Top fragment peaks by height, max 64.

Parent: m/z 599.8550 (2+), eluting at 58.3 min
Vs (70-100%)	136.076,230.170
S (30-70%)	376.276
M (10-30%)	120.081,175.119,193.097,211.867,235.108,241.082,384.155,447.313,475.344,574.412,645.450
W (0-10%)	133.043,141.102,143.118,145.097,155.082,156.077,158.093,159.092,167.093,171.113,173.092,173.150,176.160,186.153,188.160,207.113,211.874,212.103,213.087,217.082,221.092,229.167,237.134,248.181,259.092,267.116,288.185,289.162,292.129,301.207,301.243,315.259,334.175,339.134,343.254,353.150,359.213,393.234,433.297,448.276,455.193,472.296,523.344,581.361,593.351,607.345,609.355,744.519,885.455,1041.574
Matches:
#1 GYYAVAVVK[TMT6plex] | confident
Modifications: a TMT 6/10/11-plex tag on K9
Chemical formula: C55[13C]4H92N11[15N]O14
Monoisotopic mass: 1197.6960 Da
Mass error: -0.5 ppm
Explained intensity: 56%
Residues whose order the peaks leave open: G1-Y2
Assigned peaks:
  376.276 y1+
  475.344 y2+
  574.412 y3+
  645.450 y4+
  744.519 y5+
  221.092 b2+
  384.155 b3+
  455.193 b4+
  193.097 a2+
  334.175 int(YAV)
  136.076 Y immonium
  230.170 intact tag

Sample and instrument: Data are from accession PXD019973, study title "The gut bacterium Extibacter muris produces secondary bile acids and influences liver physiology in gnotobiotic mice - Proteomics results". Organism(s): Mus musculus. Recorded for this sample: material: liver. The digest was prepared with trypsin. Data were collected on Q Exactive HF.